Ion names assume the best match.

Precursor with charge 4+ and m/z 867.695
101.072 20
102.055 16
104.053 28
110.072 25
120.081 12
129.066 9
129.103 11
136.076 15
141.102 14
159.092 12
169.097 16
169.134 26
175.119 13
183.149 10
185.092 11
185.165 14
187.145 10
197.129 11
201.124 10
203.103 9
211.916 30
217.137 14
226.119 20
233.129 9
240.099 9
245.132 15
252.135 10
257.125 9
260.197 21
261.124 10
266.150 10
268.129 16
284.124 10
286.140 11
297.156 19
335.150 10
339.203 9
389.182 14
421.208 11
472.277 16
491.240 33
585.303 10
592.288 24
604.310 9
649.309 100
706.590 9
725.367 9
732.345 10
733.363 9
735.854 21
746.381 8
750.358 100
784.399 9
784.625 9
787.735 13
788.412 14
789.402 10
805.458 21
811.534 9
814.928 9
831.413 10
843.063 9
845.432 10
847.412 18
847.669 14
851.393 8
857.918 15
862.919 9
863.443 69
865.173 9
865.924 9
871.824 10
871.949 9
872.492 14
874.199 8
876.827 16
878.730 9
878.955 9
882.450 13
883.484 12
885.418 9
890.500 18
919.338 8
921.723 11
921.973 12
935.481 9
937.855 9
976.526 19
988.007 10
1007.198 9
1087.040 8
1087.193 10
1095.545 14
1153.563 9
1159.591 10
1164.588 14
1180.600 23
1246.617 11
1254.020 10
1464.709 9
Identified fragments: 175.119 -> y1 +R, 335.150 -> y2 +C(+57.02), 491.240 -> y4 +GV, 592.288 -> y5 +T, 649.309 -> y6 +G, 750.358 -> y7 +T, 863.443 -> y8 +L, 976.526 -> y9 +L, 1164.588 -> y11 +GM, 421.208 -> b4, 890.500 -> b9, 788.412 -> b15++, 1095.545 -> b21++, 1180.600 -> b23++ +LG, 732.345 -> y7-H2O, 845.432 -> y8-H2O, 872.492 -> b9-H2O, 814.928 -> b16-H2O++, 878.955 -> b17-H2O++, 1087.040 -> b21-NH3++, 101.072 -> Q immonium, 102.055 -> E immonium, 104.053 -> M immonium, 110.072 -> H immonium, 136.076 -> Y immonium
Peptide call: YGTVVSLGLPPHQPEAQAQSELGMLLTGTGVC(+57.02)R with an M+1 precursor [fairly confident]
Mods: carbamidomethylation on C32; Calculated mass: 3465.7385 Da; Matched intensity: 42%; Source protein: Zinc finger protein 446 (ZNF446, Q9NWS9); Residues: 231-263; Species: Homo sapiens

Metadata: This sample is of Homo sapiens origin. Sample details: strain: U2OS; material: cells; method: Q Exactive HF; fraction: F6. For digestion, trypsin was used. Dissociation method: HCD.